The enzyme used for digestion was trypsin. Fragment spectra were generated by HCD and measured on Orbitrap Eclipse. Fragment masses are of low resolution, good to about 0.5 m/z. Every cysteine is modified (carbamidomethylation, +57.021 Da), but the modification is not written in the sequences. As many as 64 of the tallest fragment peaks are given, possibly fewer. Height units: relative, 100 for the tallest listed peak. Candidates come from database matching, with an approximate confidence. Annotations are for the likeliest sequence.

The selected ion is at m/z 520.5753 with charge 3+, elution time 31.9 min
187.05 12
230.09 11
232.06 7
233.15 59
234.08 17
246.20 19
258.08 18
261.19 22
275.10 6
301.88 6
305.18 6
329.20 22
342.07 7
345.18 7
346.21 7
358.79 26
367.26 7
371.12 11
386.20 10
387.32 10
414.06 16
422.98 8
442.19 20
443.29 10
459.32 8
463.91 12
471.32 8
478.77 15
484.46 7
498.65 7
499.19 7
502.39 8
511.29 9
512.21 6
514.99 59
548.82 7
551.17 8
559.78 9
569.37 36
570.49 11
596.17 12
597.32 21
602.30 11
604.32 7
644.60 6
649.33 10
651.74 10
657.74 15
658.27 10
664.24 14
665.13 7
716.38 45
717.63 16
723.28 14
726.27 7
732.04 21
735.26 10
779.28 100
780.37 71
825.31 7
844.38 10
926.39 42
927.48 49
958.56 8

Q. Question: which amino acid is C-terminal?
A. It is lysine (K).

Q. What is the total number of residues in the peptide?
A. A total of 13 residues.

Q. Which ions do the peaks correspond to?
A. 246.20 (y(2)+ +VK), 569.37 (y(5)+ +GHE), 716.38 (y(6)+ +F), 958.56 (y(8)+ +NQ), 559.78 (y(9)++ +C), 651.74 (y(11)++ +AL), 732.04 (y(12)++ +C), 258.08 (b(2)+ +PC), 329.20 (b(3)+ +A), 442.19 (b(4)+ +L), 602.30 (b(5)+ +C), 657.74 (b(11)++), 230.09 (a(2)+), 358.79 (b(6)++ or y(6)++), 422.98 (y(7)++ or b(7)++), 844.38 (b(7)+ or y(7)+), 570.49 (y(5)+ 13C)

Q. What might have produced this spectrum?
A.
  PCALCNQFGHEVK: 0.99

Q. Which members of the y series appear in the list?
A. y2, y5, y6, y8, y9, y11 and y12.